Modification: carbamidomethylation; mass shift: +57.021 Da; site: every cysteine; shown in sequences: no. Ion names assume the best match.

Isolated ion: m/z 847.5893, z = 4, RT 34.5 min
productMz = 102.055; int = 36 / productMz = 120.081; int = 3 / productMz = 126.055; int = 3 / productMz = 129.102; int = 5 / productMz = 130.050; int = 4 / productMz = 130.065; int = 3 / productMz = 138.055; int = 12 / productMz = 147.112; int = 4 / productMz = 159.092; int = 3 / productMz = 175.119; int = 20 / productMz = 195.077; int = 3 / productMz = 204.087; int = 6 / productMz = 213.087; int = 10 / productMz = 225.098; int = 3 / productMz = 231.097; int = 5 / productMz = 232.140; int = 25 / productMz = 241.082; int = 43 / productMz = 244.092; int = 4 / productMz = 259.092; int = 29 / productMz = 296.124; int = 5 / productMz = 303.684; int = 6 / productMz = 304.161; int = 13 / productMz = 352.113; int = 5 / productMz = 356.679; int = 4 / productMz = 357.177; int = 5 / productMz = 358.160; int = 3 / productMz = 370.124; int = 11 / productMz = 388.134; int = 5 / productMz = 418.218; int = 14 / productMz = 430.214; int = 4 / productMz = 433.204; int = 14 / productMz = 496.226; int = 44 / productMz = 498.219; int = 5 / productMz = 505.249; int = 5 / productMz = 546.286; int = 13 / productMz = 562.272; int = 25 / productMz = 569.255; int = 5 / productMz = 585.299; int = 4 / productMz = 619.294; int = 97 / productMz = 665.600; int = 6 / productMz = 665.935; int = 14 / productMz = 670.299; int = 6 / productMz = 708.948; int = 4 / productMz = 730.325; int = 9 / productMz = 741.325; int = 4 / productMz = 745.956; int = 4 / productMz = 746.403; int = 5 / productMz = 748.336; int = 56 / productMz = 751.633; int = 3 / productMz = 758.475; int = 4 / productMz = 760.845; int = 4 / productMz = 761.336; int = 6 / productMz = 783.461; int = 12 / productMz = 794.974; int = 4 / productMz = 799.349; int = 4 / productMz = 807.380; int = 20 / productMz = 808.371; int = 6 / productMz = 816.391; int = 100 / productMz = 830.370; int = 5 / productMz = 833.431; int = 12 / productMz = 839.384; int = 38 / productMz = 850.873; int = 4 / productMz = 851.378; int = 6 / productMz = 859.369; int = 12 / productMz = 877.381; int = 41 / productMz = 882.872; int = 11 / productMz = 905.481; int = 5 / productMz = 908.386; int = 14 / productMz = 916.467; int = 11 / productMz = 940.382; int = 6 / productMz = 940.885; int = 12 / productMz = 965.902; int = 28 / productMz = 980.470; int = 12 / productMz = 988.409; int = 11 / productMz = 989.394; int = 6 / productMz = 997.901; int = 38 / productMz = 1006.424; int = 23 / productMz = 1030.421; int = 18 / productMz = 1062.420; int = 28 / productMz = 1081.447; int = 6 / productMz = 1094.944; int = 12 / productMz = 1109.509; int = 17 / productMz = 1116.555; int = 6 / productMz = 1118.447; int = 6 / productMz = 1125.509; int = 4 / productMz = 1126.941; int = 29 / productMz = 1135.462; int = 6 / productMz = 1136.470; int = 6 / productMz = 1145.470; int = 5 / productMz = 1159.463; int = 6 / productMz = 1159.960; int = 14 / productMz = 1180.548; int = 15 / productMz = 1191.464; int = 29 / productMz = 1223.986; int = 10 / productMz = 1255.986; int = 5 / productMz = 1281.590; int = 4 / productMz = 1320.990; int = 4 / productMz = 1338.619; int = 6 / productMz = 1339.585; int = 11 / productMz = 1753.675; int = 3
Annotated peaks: y1+ +R (175.119), y2+ +G (232.140), y3+ +W (418.218), y4+ +S (505.249), y5+ +G (562.272), y6+ +G (619.294), y7+ +E (748.336), y8+ +E (877.381), y9+ +E (1006.424), y10+ +E (1135.462), b2+ +SH (225.098), b4+ +RD (496.226), b13++ (760.845), b15++ +ED (882.872), b16++ +D (940.382), b17++ +D (997.901), b17+++ (665.600), b18++ +E (1062.420), b19++ +E (1126.941), b19+++ (751.633), b20++ +E (1191.464), b21++ +E (1255.986), y7-H2O+ (730.325), y8-H2O+ (859.369), y9-H2O+ (988.409), y9-NH3+ (989.394), y10-NH3+ (1118.447), int. DP (213.087), int. EE-CO (231.097), int. EE-H2O (241.082), int. EGG (244.092), int. EE (259.092), int. EEE-H2O (370.124), int. EEE (388.134), imm. E (102.055), imm. F (120.081), imm. W (159.092), b16++ isotope (940.885), y10+ isotope (1136.470)
Likeliest peptide: SHRDPFFGGM(ox)TRDEDDDEEEEEEGGSWGR (99%)
PTMs: oxidation on M10 | Error: -0.3 ppm | Cleavages seen: 17 of 28 | Source protein: HCLS1-associated protein X-1 (HAX1, O00165) | Residues: 18-46 | Protein's organism: Homo sapiens

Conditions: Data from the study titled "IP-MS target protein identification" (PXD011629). Recorded for this sample: material: SDS-PAGE gel band of immunoprecipitate; treatment: immunoprecipitation with monoclonal antibody; extract: antibody pull-down, in-gel digest. Peptides were produced with trypsin as the protease. The method of fragmentation was HCD.